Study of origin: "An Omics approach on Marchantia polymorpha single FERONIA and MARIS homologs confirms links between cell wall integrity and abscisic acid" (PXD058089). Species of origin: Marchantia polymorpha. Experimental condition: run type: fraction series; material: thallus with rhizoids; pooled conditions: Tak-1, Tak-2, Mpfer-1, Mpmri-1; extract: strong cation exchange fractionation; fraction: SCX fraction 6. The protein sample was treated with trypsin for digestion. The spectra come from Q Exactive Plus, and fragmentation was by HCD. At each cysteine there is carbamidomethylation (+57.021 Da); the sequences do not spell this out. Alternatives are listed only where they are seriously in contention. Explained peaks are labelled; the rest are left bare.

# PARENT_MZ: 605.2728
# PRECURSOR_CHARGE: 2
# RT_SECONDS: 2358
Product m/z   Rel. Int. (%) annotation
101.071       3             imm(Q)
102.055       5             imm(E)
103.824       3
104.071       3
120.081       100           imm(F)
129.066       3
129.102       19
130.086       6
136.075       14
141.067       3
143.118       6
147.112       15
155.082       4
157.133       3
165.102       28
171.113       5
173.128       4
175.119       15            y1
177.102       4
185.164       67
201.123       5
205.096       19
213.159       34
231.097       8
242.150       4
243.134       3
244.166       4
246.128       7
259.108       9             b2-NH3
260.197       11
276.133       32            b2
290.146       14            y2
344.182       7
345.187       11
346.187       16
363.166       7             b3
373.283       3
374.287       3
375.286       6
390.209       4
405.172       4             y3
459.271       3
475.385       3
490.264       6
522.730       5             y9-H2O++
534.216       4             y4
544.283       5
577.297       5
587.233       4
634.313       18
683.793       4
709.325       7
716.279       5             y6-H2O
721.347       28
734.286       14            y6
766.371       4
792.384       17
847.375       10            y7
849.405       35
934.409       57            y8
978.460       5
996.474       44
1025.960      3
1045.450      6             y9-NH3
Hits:
- FQSLEAEDDR (confident)
Calculated monoisotopic mass: 1208.5309 Da | Precursor error: +0.1 ppm | Intensity explained: 36% | Bond coverage: 7 of 9 | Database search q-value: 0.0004 | Protein: Uncharacterized protein (AXG93_3426s1130, A0A176VC47) | Organism: Marchantia polymorpha | Neutral mass: 1208.531 Da
Further peaks fit a co-eluting peptide: LVFGASGSNGTAK (2+, m/z 604.82): 147.112 y1, 213.159 b2, 490.264 y5, 577.297 y6, 634.313 y7, 721.347 y8, 792.384 y9, 849.405 y10, 996.474 y11